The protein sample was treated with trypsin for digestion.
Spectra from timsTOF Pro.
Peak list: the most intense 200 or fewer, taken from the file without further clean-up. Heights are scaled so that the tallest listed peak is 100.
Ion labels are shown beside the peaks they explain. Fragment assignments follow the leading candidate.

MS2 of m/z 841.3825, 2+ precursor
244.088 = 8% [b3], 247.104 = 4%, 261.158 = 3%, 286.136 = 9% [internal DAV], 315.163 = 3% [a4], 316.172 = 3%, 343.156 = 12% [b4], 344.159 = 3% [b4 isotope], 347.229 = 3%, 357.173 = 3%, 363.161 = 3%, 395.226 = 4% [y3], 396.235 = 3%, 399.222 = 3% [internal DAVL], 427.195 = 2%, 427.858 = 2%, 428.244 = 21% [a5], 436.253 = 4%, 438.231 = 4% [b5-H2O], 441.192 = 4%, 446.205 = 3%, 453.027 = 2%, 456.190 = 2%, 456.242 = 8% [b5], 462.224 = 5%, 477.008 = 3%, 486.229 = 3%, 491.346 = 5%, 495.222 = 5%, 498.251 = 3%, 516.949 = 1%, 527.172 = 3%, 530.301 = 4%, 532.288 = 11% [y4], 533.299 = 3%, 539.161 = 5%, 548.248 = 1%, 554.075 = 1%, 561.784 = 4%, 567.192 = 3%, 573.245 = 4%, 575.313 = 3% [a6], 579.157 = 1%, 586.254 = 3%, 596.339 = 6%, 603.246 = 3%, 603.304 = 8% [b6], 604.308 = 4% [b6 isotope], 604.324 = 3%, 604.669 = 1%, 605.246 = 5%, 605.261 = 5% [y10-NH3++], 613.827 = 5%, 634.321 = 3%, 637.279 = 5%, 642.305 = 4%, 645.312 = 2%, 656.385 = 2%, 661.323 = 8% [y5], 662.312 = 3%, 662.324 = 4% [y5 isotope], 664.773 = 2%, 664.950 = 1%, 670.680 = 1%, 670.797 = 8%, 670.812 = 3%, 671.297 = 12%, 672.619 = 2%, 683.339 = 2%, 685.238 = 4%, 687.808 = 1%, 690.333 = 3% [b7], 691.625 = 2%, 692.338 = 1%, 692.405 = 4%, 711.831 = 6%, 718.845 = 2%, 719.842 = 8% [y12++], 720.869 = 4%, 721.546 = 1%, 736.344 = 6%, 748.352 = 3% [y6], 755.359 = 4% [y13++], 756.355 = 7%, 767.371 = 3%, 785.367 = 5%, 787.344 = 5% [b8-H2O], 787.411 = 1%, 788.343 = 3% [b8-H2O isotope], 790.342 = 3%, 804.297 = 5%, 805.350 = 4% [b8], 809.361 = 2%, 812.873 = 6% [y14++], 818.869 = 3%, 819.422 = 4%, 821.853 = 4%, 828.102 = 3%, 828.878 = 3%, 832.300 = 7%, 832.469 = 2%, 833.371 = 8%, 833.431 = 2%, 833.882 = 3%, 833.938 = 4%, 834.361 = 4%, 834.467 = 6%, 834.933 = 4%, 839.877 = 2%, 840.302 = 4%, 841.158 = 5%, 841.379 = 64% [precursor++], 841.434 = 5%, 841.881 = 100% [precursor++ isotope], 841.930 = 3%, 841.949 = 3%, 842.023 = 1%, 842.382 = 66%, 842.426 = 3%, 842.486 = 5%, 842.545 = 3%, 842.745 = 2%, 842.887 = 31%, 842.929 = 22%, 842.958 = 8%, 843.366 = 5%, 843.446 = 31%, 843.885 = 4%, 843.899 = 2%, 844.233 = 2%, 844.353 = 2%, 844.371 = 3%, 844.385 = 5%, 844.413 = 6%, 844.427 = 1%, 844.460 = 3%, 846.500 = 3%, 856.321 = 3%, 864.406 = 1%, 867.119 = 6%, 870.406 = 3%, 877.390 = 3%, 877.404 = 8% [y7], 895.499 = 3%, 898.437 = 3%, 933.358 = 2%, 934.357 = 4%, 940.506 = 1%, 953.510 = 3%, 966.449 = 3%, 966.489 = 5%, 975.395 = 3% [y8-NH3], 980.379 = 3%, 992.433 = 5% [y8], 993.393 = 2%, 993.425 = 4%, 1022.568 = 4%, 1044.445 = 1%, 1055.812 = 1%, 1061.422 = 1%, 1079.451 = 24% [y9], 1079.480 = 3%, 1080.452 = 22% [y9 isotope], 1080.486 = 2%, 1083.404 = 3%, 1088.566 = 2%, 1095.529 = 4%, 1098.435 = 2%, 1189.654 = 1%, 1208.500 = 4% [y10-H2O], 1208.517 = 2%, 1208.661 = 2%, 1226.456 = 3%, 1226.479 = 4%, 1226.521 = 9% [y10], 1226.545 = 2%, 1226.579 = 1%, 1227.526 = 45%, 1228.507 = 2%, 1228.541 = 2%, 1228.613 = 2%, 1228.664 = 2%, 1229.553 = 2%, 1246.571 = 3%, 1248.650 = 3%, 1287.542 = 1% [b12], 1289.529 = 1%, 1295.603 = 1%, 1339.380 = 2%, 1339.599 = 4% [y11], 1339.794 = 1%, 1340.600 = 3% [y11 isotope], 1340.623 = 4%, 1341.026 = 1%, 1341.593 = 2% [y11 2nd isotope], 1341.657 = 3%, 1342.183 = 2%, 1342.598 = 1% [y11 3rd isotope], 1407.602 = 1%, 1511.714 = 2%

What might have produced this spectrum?
GDAVLFSDESEHFTK, 99%

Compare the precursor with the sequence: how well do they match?
The expected m/z is 841.3888, making the error -7.5 ppm.

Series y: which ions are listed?
y3, y4, y5, y6, y7, y8, y9, y10, y11, y12, y13 and y14.